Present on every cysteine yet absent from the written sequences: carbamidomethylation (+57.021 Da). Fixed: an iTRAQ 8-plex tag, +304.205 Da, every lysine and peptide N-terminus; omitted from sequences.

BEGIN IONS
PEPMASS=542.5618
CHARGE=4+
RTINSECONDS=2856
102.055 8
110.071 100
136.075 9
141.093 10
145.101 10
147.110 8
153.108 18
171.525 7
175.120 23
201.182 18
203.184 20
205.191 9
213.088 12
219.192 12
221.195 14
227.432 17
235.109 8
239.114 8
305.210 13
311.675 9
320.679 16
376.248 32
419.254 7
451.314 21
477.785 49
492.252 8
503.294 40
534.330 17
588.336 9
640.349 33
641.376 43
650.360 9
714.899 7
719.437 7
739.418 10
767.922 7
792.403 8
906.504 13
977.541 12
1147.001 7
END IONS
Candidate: APIRPDIVN[Deamidated]FVHTNLR
Confidence: 95%
Modifications: deamidation on N9
Molecular formula: C91[13C]7H159N28[15N]O26
Explained intensity: 61%
Protein match: Large ribosomal subunit protein uL4 (RPL4, A0A452ECC0)
Protein positions: 42-57
Measured neutral mass: 2166.218 Da
Residues whose order the peaks leave open: P2-D6, V8-N9, T13-L15
Fragment assignments: 110.071 imm(H); 175.120 y(1); 213.088 int(PD); 239.114 int(HT); 305.210 tag ion; 311.675 y(5)-H2O(2+); 320.679 y(5)(2+); 376.248 b(1); 477.785 b(6)(2+); 492.252 y(8)-H2O(2+); 503.294 y(4); 534.330 b(7)(2+); 640.349 y(5); 641.376 b(9)(2+); 714.899 b(10)(2+); 739.418 y(6)

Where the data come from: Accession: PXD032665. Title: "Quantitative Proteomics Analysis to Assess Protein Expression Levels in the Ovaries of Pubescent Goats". Organism(s): Capra hircus. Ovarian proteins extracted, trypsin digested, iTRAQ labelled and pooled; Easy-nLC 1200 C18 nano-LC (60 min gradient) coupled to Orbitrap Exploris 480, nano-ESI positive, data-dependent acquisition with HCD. Sample details: strain: Anhui white goat; material: ovary; itraq mix: prepubertal and pubertal ovaries. The proteins were cleaved with trypsin.